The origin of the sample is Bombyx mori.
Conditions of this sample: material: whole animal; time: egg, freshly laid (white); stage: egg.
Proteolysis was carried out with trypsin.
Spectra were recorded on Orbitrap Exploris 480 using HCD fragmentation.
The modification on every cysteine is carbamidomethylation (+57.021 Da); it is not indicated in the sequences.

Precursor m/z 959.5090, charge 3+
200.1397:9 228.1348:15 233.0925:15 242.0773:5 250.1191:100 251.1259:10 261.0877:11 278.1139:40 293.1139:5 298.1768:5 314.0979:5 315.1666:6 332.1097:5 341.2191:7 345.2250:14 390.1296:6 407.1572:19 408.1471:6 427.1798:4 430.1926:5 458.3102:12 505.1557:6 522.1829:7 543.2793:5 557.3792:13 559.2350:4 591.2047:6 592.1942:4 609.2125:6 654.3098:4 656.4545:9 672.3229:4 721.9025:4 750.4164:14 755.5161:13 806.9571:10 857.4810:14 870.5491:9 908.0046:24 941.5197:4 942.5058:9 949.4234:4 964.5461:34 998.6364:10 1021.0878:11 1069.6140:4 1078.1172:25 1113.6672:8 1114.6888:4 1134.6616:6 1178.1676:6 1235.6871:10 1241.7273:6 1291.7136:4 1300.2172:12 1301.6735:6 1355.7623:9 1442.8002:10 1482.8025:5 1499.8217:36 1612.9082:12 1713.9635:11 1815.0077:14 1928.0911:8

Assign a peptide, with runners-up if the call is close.
NYEDSINILTTLGSNQDKDVVVLGLR
ID confidence: near certain
Also possible: none in contention

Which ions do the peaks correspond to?
250.1191 = a2; 278.1139 = b2; 1499.8217 = y14; 964.5461 = y18^2+; 1078.1172 = y20^2+; 908.0046 = y17^2+; 407.1572 = b3; 228.1348 = internal IN; 1815.0077 = y17; 345.2250 = y3; 857.4810 = y16^2+; 750.4164 = y14^2+; 755.5161 = y7; 557.3792 = y5; 458.3102 = y4; 1300.2172 = y24^2+; 1612.9082 = y15; 1021.0878 = y19^2+; 1713.9635 = y16; 261.0877 = b2-NH3; 1235.6871 = y23^2+; 1442.8002 = y13; 806.9571 = y15^2+; 998.6364 = y9; 870.5491 = y8; 656.4545 = y6; 1355.7623 = y12; 200.1397 = internal IN-CO; 1928.0911 = y18; 1113.6672 = y10; 341.2191 = internal INI; 522.1829 = b4; 1178.1676 = y22^2+; 591.2047 = b5-H2O; 609.2125 = b5; 390.1296 = b3-NH3; 1134.6616 = y21^2+; 1241.7273 = y11; 315.1666 = internal SIN; 505.1557 = b4-NH3; 314.0979 = internal EDS-H2O; 293.1139 = internal YE; 430.1926 = internal DSIN; 1482.8025 = y14-NH3; 332.1097 = internal EDS; 721.9025 = y13^2+; 949.4234 = b8; 592.1942 = b5-NH3

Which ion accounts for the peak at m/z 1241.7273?
The annotation at m/z 1241.7273 is y11, which stands for the last 11 residues (QDKDVVVLGLR), charge 1+.

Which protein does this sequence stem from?
Rieske domain-containing protein (A0A8R2AIR2), residues 333 to 358; the same sequence is also encoded elsewhere (other genes: 1).